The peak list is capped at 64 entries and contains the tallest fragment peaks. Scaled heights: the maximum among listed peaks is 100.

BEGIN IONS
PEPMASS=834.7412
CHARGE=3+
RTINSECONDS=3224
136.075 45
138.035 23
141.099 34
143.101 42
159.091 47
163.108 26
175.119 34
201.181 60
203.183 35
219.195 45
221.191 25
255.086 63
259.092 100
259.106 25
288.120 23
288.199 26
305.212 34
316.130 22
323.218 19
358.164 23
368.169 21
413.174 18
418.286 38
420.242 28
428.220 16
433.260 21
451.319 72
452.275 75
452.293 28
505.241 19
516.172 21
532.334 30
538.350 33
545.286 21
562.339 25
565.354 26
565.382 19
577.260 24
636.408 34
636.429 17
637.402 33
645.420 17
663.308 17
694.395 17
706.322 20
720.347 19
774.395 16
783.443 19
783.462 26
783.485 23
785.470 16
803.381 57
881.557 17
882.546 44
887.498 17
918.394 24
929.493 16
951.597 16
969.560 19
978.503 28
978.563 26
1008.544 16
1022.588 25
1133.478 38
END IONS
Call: (itraq8)-FIAFVSAEAETDNPEC(cam)ELR (very high)
Modifications: an iTRAQ 8-plex tag on the N-terminus and carbamidomethylation on C16; Elemental formula: C102[13C]7H168N27[15N]O37S; Share of listed intensity explained: 26%; Cleavages seen: 12 of 18; Species: Arachis hypogaea; Measured neutral mass: 2501.202 Da
Ions assigned:
y1 175.119
y2 288.199
whole tag 305.212
b1 452.275
int. PEC(cam)E 516.172
b2 565.354
y4 577.260
b3 636.408
y5 706.322
b4 783.462
y6 803.381
b5 882.546
b6 969.560
b7-18 1022.588
y9 1133.478

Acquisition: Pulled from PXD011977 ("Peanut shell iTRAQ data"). The sample was taken from Arachis hypogaea. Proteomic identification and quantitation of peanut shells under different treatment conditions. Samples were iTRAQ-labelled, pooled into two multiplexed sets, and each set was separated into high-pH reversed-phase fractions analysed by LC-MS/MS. Proteins were subjected to digestion with trypsin. Instrument = TripleTOF 5600.